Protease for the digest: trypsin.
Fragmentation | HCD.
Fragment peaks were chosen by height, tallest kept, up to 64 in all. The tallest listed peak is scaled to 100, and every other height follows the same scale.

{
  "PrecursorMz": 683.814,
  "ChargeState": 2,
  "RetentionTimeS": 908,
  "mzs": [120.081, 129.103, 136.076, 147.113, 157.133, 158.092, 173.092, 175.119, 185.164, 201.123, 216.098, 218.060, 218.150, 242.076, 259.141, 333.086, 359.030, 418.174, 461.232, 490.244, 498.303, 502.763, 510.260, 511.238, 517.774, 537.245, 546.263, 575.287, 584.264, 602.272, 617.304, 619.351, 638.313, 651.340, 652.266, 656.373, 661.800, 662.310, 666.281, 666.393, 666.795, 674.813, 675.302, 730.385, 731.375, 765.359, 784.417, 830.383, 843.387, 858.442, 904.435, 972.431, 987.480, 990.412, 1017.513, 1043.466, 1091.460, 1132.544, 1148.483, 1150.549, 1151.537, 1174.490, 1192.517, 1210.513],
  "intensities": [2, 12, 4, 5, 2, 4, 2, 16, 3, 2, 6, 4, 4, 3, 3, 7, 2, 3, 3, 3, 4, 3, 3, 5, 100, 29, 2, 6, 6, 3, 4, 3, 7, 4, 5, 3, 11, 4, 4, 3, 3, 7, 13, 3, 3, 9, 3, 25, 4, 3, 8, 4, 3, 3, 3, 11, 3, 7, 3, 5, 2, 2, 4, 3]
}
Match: GC[+57.0215]DIRLDC[+57.0215]TTR
Posterior probability: 99%
Other contenders: none close
Mods: carbamidomethylation on C2 and carbamidomethylation on C8
Elemental formula: C52H91N19O20S2
Calculated monoisotopic mass: 1365.6129 Da
Matched intensity: 64%
Cleavages seen: 9 of 10
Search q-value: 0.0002
Neutral mass: 1365.613 Da
Labelled peaks: 517.774 [y8++]; 537.245 [y4+]; 830.383 [b7+]; 175.119 [y1+]; 675.302 [parent-NH3++]; 765.359 [y6+]; 904.435 [y7-NH3+]; 333.086 [b3+]; 674.813 [parent-H2O++]; 1132.544 [y9-NH3+]; 584.264 [b5-H2O+]; 575.287 [y9++]; 652.266 [y5+]; 218.060 [b2+]; 1192.517 [b10+]; 158.092 [y1-NH3+]; 498.303 [internal-DIRL]; 259.141 [y2-NH3+]; 602.272 [b5+]; 990.412 [b8+]; 1091.460 [b9+]; 1017.513 [y8-NH3+]; 461.232 [y7++]; 1174.490 [b10-H2O+]